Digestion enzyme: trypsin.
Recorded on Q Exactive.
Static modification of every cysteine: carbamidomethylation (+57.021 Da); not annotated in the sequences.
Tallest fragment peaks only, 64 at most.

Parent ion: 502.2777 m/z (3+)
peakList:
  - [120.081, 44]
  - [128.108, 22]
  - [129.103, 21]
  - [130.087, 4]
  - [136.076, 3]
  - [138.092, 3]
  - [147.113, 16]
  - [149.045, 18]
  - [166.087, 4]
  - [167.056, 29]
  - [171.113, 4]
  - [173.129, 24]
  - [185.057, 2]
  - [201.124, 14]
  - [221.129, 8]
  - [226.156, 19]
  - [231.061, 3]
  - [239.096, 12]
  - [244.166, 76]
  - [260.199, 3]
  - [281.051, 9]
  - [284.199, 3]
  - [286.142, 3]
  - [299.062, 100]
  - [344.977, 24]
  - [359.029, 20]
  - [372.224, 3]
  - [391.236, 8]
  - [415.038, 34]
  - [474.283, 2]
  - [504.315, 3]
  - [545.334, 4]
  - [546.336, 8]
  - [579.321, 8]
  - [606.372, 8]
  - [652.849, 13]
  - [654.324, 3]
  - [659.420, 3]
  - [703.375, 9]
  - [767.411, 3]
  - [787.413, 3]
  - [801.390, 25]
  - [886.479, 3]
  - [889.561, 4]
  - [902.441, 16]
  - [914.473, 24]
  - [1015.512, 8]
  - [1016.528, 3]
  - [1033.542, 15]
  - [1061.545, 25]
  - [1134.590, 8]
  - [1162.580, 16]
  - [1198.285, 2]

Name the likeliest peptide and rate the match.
{"VTFGLRPDDIFPK": "99%"}

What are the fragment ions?
244.166 y2; 120.081 imm(F); 173.129 a2; 129.103 y1-H2O; 226.156 y2-H2O; 147.113 y1; 201.124 b2; 652.849 y11 2+; 703.375 y12 2+; 391.236 y3; 579.321 y10 2+; 130.087 y1-NH3; 504.315 y4; 886.479 b8; 474.283 int. FGLR